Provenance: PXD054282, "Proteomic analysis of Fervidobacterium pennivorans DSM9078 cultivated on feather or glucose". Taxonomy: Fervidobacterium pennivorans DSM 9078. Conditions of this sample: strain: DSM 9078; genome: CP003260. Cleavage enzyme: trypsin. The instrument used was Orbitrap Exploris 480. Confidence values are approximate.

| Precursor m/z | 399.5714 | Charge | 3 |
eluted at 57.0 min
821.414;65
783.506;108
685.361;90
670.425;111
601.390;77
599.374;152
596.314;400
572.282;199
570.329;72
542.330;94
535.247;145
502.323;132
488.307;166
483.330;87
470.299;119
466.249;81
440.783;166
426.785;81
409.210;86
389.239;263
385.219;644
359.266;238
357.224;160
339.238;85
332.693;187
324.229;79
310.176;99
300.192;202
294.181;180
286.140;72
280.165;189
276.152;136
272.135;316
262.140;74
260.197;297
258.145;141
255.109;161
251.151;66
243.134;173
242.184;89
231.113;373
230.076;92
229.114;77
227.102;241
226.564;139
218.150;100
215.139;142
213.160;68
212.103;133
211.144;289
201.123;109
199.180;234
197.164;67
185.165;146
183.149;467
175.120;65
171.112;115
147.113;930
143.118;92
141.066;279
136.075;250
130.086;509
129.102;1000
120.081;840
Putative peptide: DRIPNLEVLK (prob. 0.99)
Formula: C53H93N15O16
Share of listed intensity explained: 40%
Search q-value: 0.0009
Taxon: Fervidobacterium pennivorans
Neutral mass: 1195.692 Da
Explained peaks: [(129.102, "y1-H2O"), (130.086, "y1-NH3"), (147.113, "y1"), (242.184, "y2-H2O"), (255.109, "b2-NH3"), (260.197, "y2"), (272.135, "b2"), (357.224, "a3"), (359.266, "y3"), (385.219, "b3"), (470.299, "y4-H2O"), (488.307, "y4"), (596.314, "b5"), (601.390, "y5"), (821.414, "b7-NH3")]